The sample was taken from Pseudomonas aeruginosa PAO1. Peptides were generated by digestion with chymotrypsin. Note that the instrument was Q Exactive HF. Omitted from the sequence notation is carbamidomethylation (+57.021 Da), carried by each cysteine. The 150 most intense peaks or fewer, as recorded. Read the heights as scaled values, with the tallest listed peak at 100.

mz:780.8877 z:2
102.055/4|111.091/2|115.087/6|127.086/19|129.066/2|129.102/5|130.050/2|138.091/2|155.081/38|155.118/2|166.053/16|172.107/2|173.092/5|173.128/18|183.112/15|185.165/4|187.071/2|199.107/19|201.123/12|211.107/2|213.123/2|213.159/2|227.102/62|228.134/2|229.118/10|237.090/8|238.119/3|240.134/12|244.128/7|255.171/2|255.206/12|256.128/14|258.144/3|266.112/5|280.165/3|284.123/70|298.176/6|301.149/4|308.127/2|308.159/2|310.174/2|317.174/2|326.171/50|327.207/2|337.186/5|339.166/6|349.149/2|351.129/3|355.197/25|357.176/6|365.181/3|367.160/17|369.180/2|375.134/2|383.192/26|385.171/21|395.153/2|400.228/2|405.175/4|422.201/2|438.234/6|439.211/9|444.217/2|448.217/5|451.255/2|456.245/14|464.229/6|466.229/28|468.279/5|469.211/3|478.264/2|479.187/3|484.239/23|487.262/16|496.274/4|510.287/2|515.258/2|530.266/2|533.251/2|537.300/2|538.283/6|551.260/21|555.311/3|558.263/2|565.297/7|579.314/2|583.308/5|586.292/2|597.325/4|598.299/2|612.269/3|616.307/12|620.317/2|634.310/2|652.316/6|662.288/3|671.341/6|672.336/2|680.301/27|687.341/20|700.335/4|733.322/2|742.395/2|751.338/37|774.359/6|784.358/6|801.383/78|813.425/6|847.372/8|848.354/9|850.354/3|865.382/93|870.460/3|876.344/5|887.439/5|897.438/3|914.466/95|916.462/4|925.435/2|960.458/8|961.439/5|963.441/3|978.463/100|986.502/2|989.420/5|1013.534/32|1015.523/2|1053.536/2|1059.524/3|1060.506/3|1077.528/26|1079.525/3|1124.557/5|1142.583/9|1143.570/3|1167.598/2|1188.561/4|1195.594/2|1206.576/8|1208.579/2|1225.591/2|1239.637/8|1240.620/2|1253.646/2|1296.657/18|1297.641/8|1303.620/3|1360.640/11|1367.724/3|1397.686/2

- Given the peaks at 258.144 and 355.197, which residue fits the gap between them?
  The match is proline (P): gap 97.053, residue mass 97.053.

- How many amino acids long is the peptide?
  It has 15 residues.

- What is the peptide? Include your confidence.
    VTGPEVINAESRAAM[+15.9949] (99%)

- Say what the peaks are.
  978.463 -> y9+; 914.466 -> y9-CH4SO+; 865.382 -> y8+; 801.383 -> y8-CH4SO+; 284.123 -> internal GPE; 326.171 -> internal PEV; 751.338 -> y7+; 1013.534 -> y10-CH4SO+; 466.229 -> b5-H2O+; 680.301 -> y6+; 383.192 -> internal GPEV; 1077.528 -> y10+; 355.197 -> b4+; 484.239 -> b5+; 385.171 -> internal TGPE; 551.260 -> y5+; 687.341 -> y7-CH4SO+; 1296.657 -> y13-CH4SO+; 173.128 -> a2+; 166.053 -> y1+; 487.262 -> y5-CH4SO+; 183.112 -> b2-H2O+; 256.128 -> internal TGP; 456.245 -> a5+; 240.134 -> b3-H2O+; 201.123 -> b2+; 616.307 -> y6-CH4SO+; 1360.640 -> y13+; 848.354 -> y8-NH3+; 1142.583 -> y11-CH4SO+; 847.372 -> y8-H2O+; 1239.637 -> y12-CH4SO+; 1206.576 -> y11+; 237.090 -> y2+; 960.458 -> y9-H2O+; 244.128 -> y3-CH4SO+; 565.297 -> b6-H2O+; 464.229 -> y4+; 652.316 -> y12++; 583.308 -> b6+; 337.186 -> b4-H2O+; 961.439 -> y9-NH3+; 266.112 -> internal GPE-H2O; 173.092 -> y2-CH4SO+; 102.055 -> E immonium; 1188.561 -> y11-H2O+; 238.119 -> internal TGP-H2O; 1079.525 -> b11-H2O+; 555.311 -> a6+; 1303.620 -> y12+; 258.144 -> b3+; 1059.524 -> y10-H2O+; 1060.506 -> y10-NH3+; 662.288 -> y6-H2O+; 444.217 -> internal AESR; 400.228 -> y4-CH4SO+; 733.322 -> y7-H2O+; 1253.646 -> b12+; 308.127 -> y3+; 530.266 -> y10-H2O++; 308.159 -> internal PEV-H2O; 533.251 -> y5-H2O+; 620.317 -> y12-CH4SO++